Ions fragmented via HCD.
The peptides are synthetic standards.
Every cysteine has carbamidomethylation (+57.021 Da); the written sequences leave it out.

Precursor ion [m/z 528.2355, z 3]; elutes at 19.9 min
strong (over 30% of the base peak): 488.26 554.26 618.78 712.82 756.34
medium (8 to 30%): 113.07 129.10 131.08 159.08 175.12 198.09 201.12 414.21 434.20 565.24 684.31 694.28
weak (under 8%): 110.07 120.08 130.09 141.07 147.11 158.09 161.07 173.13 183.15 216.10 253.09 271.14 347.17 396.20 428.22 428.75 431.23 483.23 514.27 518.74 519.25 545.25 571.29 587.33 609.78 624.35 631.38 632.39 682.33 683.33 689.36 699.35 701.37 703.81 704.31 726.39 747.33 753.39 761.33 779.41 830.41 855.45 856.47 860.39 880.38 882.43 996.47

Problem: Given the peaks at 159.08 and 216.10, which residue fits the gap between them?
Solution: The step is 57.02; glycine (G) has residue mass 57.02 and matches it.

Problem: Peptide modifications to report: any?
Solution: Modifications to report: none.

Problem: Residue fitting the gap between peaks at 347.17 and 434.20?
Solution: Difference 87.03, in line with serine (S) (residue mass 87.03).

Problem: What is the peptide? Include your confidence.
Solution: ASGMEARSVEMSGDR
Assignment confidence: 99%

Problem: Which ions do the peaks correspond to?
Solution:
a2: 131.08
b2-H2O: 141.07
y1-NH3: 158.09
b2: 159.08
y1: 175.12
b3-H2O: 198.09
b3: 216.10
y3: 347.17
y4: 434.20
y9²⁺: 518.74
y10²⁺: 554.26
y5: 565.24
y11²⁺: 618.78
y12²⁺: 684.31
y6: 694.28
y13-H2O²⁺: 703.81
y13-NH3²⁺: 704.31
y13²⁺: 712.82
y14-H2O²⁺: 747.33
y14²⁺: 756.34
y8: 880.38

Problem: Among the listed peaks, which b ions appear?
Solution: b2 and b3.